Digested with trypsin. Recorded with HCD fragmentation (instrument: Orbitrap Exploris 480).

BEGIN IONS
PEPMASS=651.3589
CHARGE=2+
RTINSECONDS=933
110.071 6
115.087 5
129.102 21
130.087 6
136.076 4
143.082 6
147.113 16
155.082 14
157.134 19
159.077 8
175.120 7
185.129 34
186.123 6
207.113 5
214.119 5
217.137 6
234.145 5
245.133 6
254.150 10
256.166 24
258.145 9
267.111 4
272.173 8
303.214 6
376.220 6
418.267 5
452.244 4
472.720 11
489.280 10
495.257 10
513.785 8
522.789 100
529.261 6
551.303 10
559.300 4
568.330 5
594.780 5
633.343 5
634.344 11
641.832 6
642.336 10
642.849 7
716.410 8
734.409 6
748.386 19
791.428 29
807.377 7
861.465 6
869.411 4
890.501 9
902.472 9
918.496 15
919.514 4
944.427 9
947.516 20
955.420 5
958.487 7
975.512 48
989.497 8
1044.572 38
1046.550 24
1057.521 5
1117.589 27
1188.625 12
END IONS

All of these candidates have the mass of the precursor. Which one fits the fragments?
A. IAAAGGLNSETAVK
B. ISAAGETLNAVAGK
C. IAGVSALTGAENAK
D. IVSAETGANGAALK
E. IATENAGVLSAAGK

A fits best.

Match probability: 99%
What each peak is:
ion	m/z
y_1	147.113
y_4	418.267
y_6	634.344
y_7	748.386
y_8	861.465
y_9	918.496
y_10	975.512
y_11	1046.550
y_12	1117.589
y_12 2+	559.300
y_13	1188.625
b_2	185.129
b_3	256.166
y_1-H2O	129.102
y_1-NH3	130.087
y_10-NH3	958.487
a_2	157.134
prec-NH3 2+	642.849
int. AAA	214.119